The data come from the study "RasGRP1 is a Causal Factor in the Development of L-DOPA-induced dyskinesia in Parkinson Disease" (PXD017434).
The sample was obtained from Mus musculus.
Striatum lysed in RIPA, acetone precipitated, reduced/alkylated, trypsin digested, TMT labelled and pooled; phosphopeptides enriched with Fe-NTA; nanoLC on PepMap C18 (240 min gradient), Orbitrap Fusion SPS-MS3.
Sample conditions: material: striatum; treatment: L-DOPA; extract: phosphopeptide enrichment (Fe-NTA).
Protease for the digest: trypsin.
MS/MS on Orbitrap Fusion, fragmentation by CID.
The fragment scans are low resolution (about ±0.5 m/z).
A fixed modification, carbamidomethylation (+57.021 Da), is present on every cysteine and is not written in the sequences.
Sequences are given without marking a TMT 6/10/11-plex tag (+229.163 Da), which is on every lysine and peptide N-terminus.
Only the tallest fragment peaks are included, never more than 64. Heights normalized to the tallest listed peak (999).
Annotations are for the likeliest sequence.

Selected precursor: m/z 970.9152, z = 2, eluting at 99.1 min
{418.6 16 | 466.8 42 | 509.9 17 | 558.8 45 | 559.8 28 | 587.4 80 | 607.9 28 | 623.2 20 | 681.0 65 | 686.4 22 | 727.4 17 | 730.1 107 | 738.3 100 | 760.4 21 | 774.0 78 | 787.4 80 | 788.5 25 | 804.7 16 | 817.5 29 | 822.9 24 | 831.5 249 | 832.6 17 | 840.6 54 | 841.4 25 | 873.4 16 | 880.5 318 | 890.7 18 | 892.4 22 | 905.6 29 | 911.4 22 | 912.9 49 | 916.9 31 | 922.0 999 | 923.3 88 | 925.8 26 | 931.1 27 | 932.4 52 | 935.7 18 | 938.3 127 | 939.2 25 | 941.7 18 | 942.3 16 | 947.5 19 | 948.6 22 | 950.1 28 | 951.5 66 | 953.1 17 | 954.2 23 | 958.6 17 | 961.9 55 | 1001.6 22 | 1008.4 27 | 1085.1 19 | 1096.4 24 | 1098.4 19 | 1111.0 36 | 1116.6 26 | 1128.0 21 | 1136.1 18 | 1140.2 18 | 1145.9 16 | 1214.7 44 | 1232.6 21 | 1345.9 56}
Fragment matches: 558.8 b6-H3PO4++, 587.4 b1, 681.0 b8-H3PO4++, 686.4 b2, 730.1 b8++, 738.3 b9-H3PO4++, 774.0 b10-H3PO4++, 817.5 b3, 831.5 b11-H3PO4++, 880.5 b11++, 911.4 y8-H3PO4, 922.0 precursor-H3PO4++, 932.4 b4, 961.9 precursor-H2O++, 1001.6 b5-H3PO4, 1116.6 b6-H3PO4, 1214.7 b6
Proposed peptide: KVMDS[Phospho]DEDDADY 99%
Chemical formula: C72[13C]8H124N15[15N]2O34PS
Theoretical neutral mass: 1939.8164 Da
Precursor mass error: -0.3 ppm
Matched intensity: 62%
Backbone bonds with an ion: 7 of 11
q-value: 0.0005
Protein: Programmed cell death protein 5 (Pdcd5, P56812)
Location: 115-126
Precursor neutral mass: 1939.816 Da